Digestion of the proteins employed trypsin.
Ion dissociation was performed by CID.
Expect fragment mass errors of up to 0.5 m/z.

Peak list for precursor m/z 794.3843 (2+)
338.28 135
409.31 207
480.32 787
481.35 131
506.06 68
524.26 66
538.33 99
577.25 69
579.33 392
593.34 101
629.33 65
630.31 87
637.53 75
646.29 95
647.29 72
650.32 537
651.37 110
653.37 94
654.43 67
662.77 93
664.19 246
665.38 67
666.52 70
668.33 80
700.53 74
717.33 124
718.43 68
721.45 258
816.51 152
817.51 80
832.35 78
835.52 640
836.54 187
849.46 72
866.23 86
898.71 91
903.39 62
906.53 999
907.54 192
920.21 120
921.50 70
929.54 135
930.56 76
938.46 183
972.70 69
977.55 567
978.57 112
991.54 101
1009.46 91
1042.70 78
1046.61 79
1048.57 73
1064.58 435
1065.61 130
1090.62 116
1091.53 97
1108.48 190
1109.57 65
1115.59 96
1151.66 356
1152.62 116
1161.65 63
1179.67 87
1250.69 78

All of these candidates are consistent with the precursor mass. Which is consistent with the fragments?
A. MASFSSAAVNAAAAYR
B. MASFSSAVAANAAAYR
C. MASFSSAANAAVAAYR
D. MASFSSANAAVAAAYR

Candidate C. Ion matches (b and y): 13 for A, 13 for B, 17 for C and 14 for D.

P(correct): 99%
Matched peaks: y2 = 338.28, y3 = 409.31, y4 = 480.32, y4 isotope = 481.35, b5 = 524.26, y5 = 579.33, b6-H2O = 593.34, y6 = 650.32, y6 isotope = 651.37, y7 = 721.45, y8 = 835.52, y8 isotope = 836.54, b9-H2O = 849.46, y9 = 906.53, y9 isotope = 907.54, b10-NH3 = 921.50, b10 = 938.46, y10 = 977.55, y10 isotope = 978.57, b11-H2O = 991.54, b11 = 1009.46, y11-H2O = 1046.61, y11 = 1064.58, y11 isotope = 1065.61, b12-H2O = 1090.62, b12 = 1108.48, b12 isotope = 1109.57, y12 = 1151.66, y12 isotope = 1152.62, b13-H2O = 1161.65, b13 = 1179.67, b14 = 1250.69